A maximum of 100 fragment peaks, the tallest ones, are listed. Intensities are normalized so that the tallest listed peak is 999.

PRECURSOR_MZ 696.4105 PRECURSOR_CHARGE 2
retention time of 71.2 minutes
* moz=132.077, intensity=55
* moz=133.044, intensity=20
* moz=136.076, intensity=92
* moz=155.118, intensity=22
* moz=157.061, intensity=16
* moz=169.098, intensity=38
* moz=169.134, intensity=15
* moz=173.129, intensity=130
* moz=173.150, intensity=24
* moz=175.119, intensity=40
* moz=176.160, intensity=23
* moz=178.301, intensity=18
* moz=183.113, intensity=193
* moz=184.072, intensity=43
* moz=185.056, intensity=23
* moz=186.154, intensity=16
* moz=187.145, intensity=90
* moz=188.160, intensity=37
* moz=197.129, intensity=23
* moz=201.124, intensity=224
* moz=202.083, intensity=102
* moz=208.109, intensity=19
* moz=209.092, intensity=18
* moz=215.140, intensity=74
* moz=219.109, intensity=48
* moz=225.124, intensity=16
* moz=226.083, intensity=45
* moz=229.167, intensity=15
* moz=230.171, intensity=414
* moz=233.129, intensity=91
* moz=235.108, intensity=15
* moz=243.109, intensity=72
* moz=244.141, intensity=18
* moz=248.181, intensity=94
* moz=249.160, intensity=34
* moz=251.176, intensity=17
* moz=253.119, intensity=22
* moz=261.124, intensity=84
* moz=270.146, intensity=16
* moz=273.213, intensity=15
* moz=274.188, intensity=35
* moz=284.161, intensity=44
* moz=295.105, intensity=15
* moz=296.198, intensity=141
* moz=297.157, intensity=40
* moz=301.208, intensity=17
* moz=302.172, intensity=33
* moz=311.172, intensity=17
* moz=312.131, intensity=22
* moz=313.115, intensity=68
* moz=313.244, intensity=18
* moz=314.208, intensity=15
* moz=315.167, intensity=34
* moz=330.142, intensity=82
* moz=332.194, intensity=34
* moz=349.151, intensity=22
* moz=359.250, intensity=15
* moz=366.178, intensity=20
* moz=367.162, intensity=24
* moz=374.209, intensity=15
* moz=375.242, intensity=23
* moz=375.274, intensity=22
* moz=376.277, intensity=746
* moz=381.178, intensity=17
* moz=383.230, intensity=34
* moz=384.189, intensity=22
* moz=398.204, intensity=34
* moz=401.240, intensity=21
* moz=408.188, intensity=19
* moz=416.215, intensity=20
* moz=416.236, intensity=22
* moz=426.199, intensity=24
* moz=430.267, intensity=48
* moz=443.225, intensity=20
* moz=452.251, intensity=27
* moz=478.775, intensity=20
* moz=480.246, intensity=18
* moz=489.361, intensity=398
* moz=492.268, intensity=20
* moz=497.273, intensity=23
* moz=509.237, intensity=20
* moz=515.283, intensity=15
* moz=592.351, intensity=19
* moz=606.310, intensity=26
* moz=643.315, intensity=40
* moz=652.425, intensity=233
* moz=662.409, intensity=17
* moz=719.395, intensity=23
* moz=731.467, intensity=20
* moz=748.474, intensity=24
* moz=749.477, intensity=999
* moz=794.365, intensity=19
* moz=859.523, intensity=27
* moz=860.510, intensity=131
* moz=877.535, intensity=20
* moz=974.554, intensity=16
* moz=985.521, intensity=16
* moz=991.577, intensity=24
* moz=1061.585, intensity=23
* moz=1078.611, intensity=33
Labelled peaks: 376.277 -> y1; 489.361 -> y2; 652.425 -> y3; 749.477 -> y4; 877.535 -> y5; 991.577 -> y6; 1078.611 -> y7; 201.124 -> b2; 314.208 -> b3; 401.240 -> b4; 515.283 -> b5; 359.250 -> y1-NH3; 731.467 -> y4-H2O; 860.510 -> y5-NH3; 974.554 -> y6-NH3; 1061.585 -> y7-NH3; 183.113 -> b2-H2O; 296.198 -> b3-H2O; 383.230 -> b4-H2O; 497.273 -> b5-H2O; 173.129 -> a2; 184.072 -> internal SN-H2O; 187.145 -> internal TL-CO; 197.129 -> internal TL-H2O; 202.083 -> internal SN; 215.140 -> internal TL; 233.129 -> internal PY-CO; 243.109 -> internal NQ; 261.124 -> internal PY; 284.161 -> internal TLS-H2O; 297.157 -> internal LSN-H2O; 302.172 -> internal TLS; 312.131 -> internal SNQ-H2O; 315.167 -> internal LSN; 330.142 -> internal SNQ; 374.209 -> internal PYI; 416.215 -> internal TLSN; 443.225 -> internal LSNQ; 136.076 -> immonium Y; 230.171 -> whole tag
Shortlist:
* VTLSNQPYIK(tmt) (almost certain, 99%)
Theoretical neutral mass: 1390.8023 Da | Precursor mass error: +3.0 ppm | Matched intensity: 76% | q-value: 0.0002 | Protein's organism: Mus musculus

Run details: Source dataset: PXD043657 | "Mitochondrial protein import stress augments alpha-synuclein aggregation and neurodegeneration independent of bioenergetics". organism=Mus musculus. Sample details: material: spinal cord, Triton X-100 insoluble fraction; extract: 0.5% Triton X-100 insoluble fraction. The enzyme used for digestion was trypsin. The peptides were measured on Orbitrap Fusion Lumos.